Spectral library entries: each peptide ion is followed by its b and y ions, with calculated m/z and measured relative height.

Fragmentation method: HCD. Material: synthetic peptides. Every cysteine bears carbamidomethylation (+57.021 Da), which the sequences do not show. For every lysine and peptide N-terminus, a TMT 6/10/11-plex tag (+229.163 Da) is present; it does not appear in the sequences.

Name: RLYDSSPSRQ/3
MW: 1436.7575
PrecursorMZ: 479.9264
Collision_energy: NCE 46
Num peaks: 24
147.076 19 y1
193.639 41 b1 2+
244.135 15 y4 2+
250.181 6 b2 2+
303.178 6 y2
331.713 8 b3 2+
386.271 13 b1
389.226 100 b4 2+
390.210 25 y3
432.742 26 b5 2+
476.258 35 b6 2+
487.262 62 y4
499.355 5 b2
524.785 3 b7 2+
568.301 8 b8 2+
574.294 18 y5
661.326 40 y6
662.419 6 b3
776.353 13 y7
777.446 21 b4
864.478 9 b5
939.417 6 y8
951.510 8 b6
1052.501 5 y9

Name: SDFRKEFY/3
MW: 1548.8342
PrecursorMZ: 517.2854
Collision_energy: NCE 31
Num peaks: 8
182.081 2 y1
317.202 1 b1
329.150 1 y2
432.229 61 b2
559.813 100 y6 2+
579.298 1 b3
617.327 1 y7 2+
815.450 1 y4

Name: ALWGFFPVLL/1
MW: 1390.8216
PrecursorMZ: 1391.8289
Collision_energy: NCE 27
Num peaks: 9
414.291 16 b2
441.307 10 y4
588.376 7 y5
600.371 24 b3
657.392 14 b4
804.461 59 b5
951.529 100 b6
1147.650 30 b8
1260.734 28 b9

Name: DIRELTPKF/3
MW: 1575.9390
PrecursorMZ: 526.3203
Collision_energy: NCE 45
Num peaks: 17
166.086 5 y1
307.695 25 b3 2+
310.702 7 y3 2+
345.197 100 b1
372.216 18 b4 2+
428.758 6 b5 2+
458.281 26 b2
479.282 5 b6 2+
523.344 28 y2
527.808 4 b7 2+
614.382 7 b3
616.882 50 y8 2+
620.397 75 y3
721.445 13 y4
743.425 4 b4
834.529 3 y5
963.571 5 y6

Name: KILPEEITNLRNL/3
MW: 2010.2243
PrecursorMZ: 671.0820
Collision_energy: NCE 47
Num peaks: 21
132.102 2 y1
246.145 2 y2
294.218 100 b1 2+
350.760 51 b2 2+
402.246 7 y3
407.302 38 b3 2+
455.828 2 b4 2+
520.349 20 b5 2+
584.871 22 b6 2+
587.428 29 b1
629.373 4 y5
641.413 3 b7 2+
700.512 7 b2
730.421 9 y6
813.596 5 b3
843.505 5 y7
972.547 5 y8
1101.590 3 y9
1168.734 2 b6
1198.643 9 y10
1311.727 2 y11

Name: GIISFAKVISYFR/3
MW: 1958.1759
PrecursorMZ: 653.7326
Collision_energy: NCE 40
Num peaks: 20
175.119 100 y1
287.192 44 b1
322.187 8 y2
400.276 63 b2
485.251 12 y3
513.360 21 b3
572.283 19 y4
588.381 69 b7 2+
600.392 28 b4
637.915 29 b8 2+
685.367 16 y5
694.458 21 b9 2+
723.919 18 y10 2+
737.974 27 b10 2+
747.460 18 b5
780.461 18 y11 2+
784.435 20 y6
818.497 17 b6
893.039 9 b12 2+
1446.831 11 y10

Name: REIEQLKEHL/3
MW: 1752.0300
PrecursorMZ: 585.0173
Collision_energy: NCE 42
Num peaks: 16
132.102 34 y1
193.639 11 b1 2+
258.161 20 b2 2+
269.161 100 y2
314.703 4 b3 2+
378.234 6 y4 2+
379.224 48 b4 2+
386.271 30 b1
398.203 14 y3
499.795 16 b6 2+
515.314 16 b2
678.424 49 b7 2+
755.461 21 y4
757.441 34 b4
885.499 19 b5
998.583 16 b6

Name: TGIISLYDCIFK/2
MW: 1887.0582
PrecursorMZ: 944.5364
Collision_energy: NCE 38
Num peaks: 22
331.218 34 b1
376.276 81 y1
388.239 64 b2
501.323 100 b3
523.344 60 y2
614.407 48 b4
636.428 13 y3
701.440 38 b5
779.431 2 y11 2+
796.459 41 y4
814.524 18 b6
911.486 14 y5
977.587 9 b7
1074.549 17 y6
1092.614 22 b8
1187.633 6 y7
1252.645 7 b9
1274.665 15 y8
1365.729 4 b10
1387.749 7 y9
1512.797 2 b11
1557.855 2 y11

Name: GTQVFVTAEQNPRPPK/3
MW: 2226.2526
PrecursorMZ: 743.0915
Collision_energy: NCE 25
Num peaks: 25
285.694 4 y3 2+
287.192 7 b1
376.276 13 y1
388.239 12 b2
412.271 26 y5 2+
469.293 5 y6 2+
516.298 15 b3
533.322 100 y7 2+
570.381 44 y3
615.366 26 b4
633.362 12 y9 2+
683.886 19 y10 2+
733.420 29 y11 2+
762.435 16 b5
806.954 28 y12 2+
823.535 10 y5
829.447 41 b13 2+
856.488 23 y13 2+
920.518 18 y14 2+
937.578 5 y6
962.551 11 b7
971.041 12 y15 2+
1162.631 42 b9
1366.764 7 y10
1404.732 13 b11

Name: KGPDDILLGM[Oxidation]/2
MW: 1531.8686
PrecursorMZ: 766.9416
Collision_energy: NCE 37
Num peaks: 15
166.053 6 y1
223.075 9 y2
336.159 3 y3
486.282 100 b5 2+
542.824 39 b6 2+
587.428 5 b1
599.366 48 b7 2+
644.450 1 b2
655.908 12 b8 2+
684.419 5 b9 2+
856.529 4 b4
971.556 19 b5
1084.640 7 b6
1197.724 6 b7
1310.808 2 b8

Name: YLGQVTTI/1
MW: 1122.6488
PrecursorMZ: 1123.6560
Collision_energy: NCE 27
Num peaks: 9
334.197 1 y3
393.234 29 b1
506.318 43 b2
563.339 17 b3
691.398 75 b4
731.430 6 y7
790.466 100 b5
891.514 55 b6
992.561 41 b7